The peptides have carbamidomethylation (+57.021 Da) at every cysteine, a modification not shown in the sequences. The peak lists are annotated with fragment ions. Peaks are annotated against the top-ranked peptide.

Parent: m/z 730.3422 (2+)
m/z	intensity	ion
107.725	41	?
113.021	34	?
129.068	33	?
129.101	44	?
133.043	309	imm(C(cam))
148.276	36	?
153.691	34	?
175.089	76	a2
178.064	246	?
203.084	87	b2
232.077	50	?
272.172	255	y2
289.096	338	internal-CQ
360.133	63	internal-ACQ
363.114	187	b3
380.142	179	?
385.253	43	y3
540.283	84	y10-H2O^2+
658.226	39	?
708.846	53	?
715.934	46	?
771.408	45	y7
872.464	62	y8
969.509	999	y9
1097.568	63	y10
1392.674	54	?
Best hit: MACQPTGTNNLPR
Probability: 99%
Could also be: -
PTMs: only the fixed ones; Molecular formula: C58H98N20O20S2; Calculated monoisotopic mass: 1458.6708 Da; Explained intensity: 75%; Backbone bonds with an ion: 7 of 12; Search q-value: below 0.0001; Observed mass: 1458.670 Da; Residues whose order the peaks leave open: M1-A2, G7-N10, P12-R13

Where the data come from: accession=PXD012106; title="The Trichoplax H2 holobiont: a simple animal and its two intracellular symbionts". In terms of species, the sample is from Trichoplax sp. H2. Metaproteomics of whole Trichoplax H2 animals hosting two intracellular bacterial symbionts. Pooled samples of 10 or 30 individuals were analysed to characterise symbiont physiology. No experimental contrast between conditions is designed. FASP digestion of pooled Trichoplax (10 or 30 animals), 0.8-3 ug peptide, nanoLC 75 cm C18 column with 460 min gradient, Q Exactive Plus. The sample: material: whole animals. Digestion enzyme: trypsin. Fragmentation | HCD.